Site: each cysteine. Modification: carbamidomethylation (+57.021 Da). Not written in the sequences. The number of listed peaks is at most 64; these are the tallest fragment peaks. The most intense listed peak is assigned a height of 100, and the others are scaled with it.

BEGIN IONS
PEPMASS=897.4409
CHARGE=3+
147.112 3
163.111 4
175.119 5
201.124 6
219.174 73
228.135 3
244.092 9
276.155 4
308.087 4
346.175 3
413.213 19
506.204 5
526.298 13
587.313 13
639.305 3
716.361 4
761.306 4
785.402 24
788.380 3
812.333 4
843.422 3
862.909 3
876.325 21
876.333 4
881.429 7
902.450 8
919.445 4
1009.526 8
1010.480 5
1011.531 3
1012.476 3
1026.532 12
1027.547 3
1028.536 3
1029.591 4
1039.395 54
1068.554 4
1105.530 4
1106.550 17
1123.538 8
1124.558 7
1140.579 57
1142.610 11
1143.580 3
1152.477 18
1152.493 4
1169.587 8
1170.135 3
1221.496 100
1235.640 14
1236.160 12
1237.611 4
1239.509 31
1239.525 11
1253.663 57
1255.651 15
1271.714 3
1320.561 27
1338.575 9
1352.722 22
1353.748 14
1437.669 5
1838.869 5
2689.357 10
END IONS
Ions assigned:
147.11: y1 +K
276.16: y2 +E
413.21: y3 +H
526.30: y4 +L
785.40: y6 +CV
1026.53: y8 +QL
1140.58: y9 +N
1253.66: y10 +L
1352.72: y11 +V
761.31: b6
876.33: b7 +D
1039.40: b8 +Y
1152.48: b9 +L
1239.51: b10 +S
1338.58: b11 +V
1235.64: y10-18
812.33: b7-64
1221.50: b10-18
1320.56: b11-18
201.12: int LS
228.14: int LN
Leading candidate: RM(ox)PCAEDYLSVVLNQLCVLHEK, 99%
Chemical formula: C115H188N32O36S3; Intensity explained: 58%; Taxon: Homo sapiens; Measured neutral mass: 2689.301 Da

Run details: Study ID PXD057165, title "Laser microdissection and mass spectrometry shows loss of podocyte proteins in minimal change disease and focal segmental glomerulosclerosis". In terms of species, the sample is from Homo sapiens. Experimental condition: material: kidney glomeruli (laser-microdissected, FFPE biopsy); clinical group: primary focal segmental glomerulosclerosis. Proteins were digested with trypsin. Instrument: Q Exactive.